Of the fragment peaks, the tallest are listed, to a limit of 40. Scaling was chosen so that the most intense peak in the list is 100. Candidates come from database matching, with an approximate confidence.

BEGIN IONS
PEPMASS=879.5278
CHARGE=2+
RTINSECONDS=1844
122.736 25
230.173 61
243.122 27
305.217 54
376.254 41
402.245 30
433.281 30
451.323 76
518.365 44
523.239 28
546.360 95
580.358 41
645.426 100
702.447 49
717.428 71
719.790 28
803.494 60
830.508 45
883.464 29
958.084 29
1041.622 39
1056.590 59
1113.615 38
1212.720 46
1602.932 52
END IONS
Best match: (tmtpro)-AGLVGPELHEK(tmtpro), almost certain, 99%
Modified residues: a TMTpro tag on the N-terminus and a TMTpro tag on K11 | Calculated monoisotopic mass: 1757.0333 Da | Mass error: +4.4 ppm | Backbone bonds with an ion: 9 of 10 | Protein: Plectin (Plec, Q9QXS1) | Species: Mus musculus | Measured neutral mass: 1757.041 Da | Order taken from the database: P6-E7
Fragment ions:
whole tag: 305.22
b1: 376.25
b2: 433.28
y1: 451.32
a3: 518.37
b3: 546.36
y2: 580.36
b4: 645.43
b5: 702.45
y3: 717.43
y4: 830.51
b8: 1041.62
y6: 1056.59
y7: 1113.62

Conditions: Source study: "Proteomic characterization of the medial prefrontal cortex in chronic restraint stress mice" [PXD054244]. The sample originates from Mus musculus. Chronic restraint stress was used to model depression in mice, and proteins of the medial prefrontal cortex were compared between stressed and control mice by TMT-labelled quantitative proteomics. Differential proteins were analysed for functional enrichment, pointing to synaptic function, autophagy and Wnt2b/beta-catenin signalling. Recorded for this sample: material: medial prefrontal cortex. Proteolysis: trypsin. Instrument of acquisition: Orbitrap Fusion Lumos.